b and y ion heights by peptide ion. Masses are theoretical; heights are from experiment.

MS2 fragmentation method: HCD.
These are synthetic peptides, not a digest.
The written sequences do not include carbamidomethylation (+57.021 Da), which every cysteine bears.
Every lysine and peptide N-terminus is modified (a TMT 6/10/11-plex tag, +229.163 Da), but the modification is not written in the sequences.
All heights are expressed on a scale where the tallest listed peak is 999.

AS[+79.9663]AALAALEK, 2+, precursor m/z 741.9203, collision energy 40
301.207 539 b1
376.276 999 y1
468.206 110 b2
505.318 460 y2
539.243 60 b3
610.280 200 b4
618.402 370 y3
689.440 440 y4
723.364 120 b5
760.477 500 y5
794.401 100 b6
865.438 50 b7
873.561 270 y6
944.598 190 y7
1015.635 160 y8

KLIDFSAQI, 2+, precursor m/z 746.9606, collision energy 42
132.102 20 y1
260.160 10 y2
464.815 999 b4^2
538.349 200 b5^2
581.865 270 b6^2
587.428 140 b1
617.384 50 b7^2
681.413 20 b8^2
700.512 70 b2
813.596 30 b3
928.623 150 b4
1075.692 30 b5
1162.724 40 b6

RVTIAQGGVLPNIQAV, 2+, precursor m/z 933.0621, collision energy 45
118.086 120 y1
189.123 30 y2
317.182 20 y3
386.271 180 b1
485.340 30 b2
506.809 999 b8^2
556.343 370 b9^2
586.387 50 b3
612.885 130 b10^2
699.471 50 b4
718.433 30 b12^2
770.509 100 b5
898.567 50 b6
955.589 40 b7
1012.610 340 b8
1111.678 200 b9
1224.763 90 b10
1435.858 50 b12

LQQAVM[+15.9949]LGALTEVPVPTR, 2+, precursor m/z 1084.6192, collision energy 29
175.119 230 y1
343.254 999 b1
373.219 400 y3
471.313 639 b2
569.341 859 y5
599.371 559 b3
668.409 959 y6
670.409 749 b4
769.477 849 b5
797.452 170 y7
898.499 290 y8
916.512 380 b6
1011.583 240 y9
1029.596 270 b7
1082.620 170 y10
1086.618 220 b8
1139.642 759 y11
1157.655 180 b9
1252.726 440 y12
1270.739 170 b10
1371.787 100 b11
1399.761 350 y13
1498.830 260 y14
1500.829 290 b12
1569.867 260 y15
1599.898 380 b13
1697.925 160 y16
1796.019 90 b15
1825.984 240 y17

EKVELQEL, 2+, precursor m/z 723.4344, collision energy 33
132.102 30 y1
261.145 20 y2
359.213 60 b1
389.203 30 y3
472.794 440 b4^2
529.337 330 b5^2
593.366 879 b6^2
657.887 999 b7^2
716.471 30 b2
815.539 30 b3
944.582 70 b4
1057.666 60 b5
1087.656 30 y7
1185.724 40 b6

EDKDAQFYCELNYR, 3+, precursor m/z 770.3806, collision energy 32
175.119 240 y1
338.182 70 y2
359.213 260 b1
416.252 50 b3^2
452.225 50 y3
473.766 999 b4^2
474.240 290 b2
509.284 150 b5^2
565.309 180 y4
573.314 509 b6^2
646.848 400 b7^2
694.352 60 y5
728.380 240 b8^2
808.395 150 b9^2
854.383 180 y6
872.916 330 b10^2
918.451 320 y12^2
929.458 100 b11^2
946.525 30 b4
975.964 90 y13^2
986.480 120 b12^2
1017.446 210 y7
1068.011 200 b13^2
1164.514 180 y8
1292.573 80 y9
1363.610 330 y10
1478.637 30 y11

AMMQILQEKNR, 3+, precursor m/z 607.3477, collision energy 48
175.119 300 y1
289.162 50 y2
301.207 749 b1
432.248 999 b2
563.288 559 b3
629.377 50 y8^2
646.420 40 y3
691.347 500 b4
775.462 30 y4
804.431 90 b5
903.521 20 y5
917.515 20 b6
1016.605 40 y6

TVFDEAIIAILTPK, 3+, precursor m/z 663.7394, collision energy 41
237.168 70 y2^2
331.218 40 b1
376.276 370 y1
430.286 90 b2
473.328 949 y2
574.376 250 y3
577.355 70 b3
687.460 140 y4
692.382 230 b4
800.544 40 y5
821.424 420 b5
871.581 30 y6
892.461 999 b6
1005.545 559 b7
1118.630 60 b8
1189.667 70 b9

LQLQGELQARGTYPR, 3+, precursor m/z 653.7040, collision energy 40
175.119 480 y1
272.172 300 y2
343.254 519 b1
375.206 50 y6^2
410.725 40 y7^2
435.235 130 y3
471.313 999 b2
474.754 40 y8^2
531.296 360 y9^2
536.283 80 y4
584.397 480 b3
593.304 460 y5
595.817 30 y10^2
624.328 70 y11^2
683.904 60 b10^2
688.357 110 y12^2
712.456 290 b4
744.900 140 y13^2
762.938 180 b12^2
769.477 310 b5
808.929 270 y14^2
820.442 30 y7
844.470 110 b13^2
892.996 120 b14^2
898.520 559 b6
948.501 70 y8
1011.604 140 b7
1061.585 30 y9
1139.662 40 b8
1190.628 20 y10
1210.699 40 b9
1247.649 40 y11
1375.708 20 y12
1488.792 20 y13

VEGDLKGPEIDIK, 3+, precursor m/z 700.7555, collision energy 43
329.239 380 b1
376.276 569 y1
458.281 300 b2
489.360 999 y2
515.303 70 b3
550.839 180 b6^2
579.350 100 b7^2
604.387 230 y3
630.330 909 b4
679.426 50 y8^2
692.398 180 b9^2
717.471 120 y4
735.968 150 y9^2
743.414 140 b5
748.940 50 b10^2
806.453 350 b11^2
821.993 50 y11^2
846.513 40 y5
886.514 40 y12^2
943.566 190 y6
1000.588 290 y7
1100.672 30 b6